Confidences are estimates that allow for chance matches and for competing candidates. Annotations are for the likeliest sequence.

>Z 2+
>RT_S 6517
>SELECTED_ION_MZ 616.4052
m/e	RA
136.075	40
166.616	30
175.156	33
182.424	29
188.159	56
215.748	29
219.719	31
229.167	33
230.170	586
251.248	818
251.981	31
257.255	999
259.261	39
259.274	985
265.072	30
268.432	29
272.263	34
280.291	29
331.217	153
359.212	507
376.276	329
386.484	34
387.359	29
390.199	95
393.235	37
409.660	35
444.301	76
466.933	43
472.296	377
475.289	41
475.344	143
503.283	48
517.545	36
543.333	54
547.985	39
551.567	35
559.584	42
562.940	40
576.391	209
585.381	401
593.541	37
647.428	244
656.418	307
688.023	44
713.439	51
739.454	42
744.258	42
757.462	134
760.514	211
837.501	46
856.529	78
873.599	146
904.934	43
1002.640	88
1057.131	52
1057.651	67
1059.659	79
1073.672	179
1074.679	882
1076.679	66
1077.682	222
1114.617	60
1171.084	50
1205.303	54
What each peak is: 230.170 intact tag, 331.217 a(1), 359.212 b(1), 376.276 y(1), 444.301 a(2), 472.296 b(2), 475.344 y(2), 576.391 y(3), 585.381 b(3), 647.428 y(4), 656.418 b(4), 739.454 b(5)-H2O, 757.462 b(5), 760.514 y(5), 856.529 b(6), 873.599 y(6)
Proposed sequence: (tmt)-ELIATVK(tmt), 99%
Chemical formula: C51[13C]8H104N10[15N]2O15
Mass error: +0.4 ppm
Intensity explained: 40%
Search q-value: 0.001
Measured neutral mass: 1230.796 Da
Residues the ladder does not order: none

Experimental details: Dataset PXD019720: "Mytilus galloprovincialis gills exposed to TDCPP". The sample was taken from Mytilus galloprovincialis. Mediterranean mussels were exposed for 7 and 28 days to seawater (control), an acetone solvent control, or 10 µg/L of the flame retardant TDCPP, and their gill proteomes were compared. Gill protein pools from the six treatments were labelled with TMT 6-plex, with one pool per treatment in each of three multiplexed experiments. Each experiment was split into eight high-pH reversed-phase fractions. The sample: run type: fraction series; material: gills; mixed conditions: control, solvent control (acetone) and TDCPP 10 µg/L at 7 and 28 days; extract: high pH reversed-phase peptide fraction; fraction: fraction 5. Protease for the digest: trypsin. These spectra were measured on LTQ Orbitrap Elite.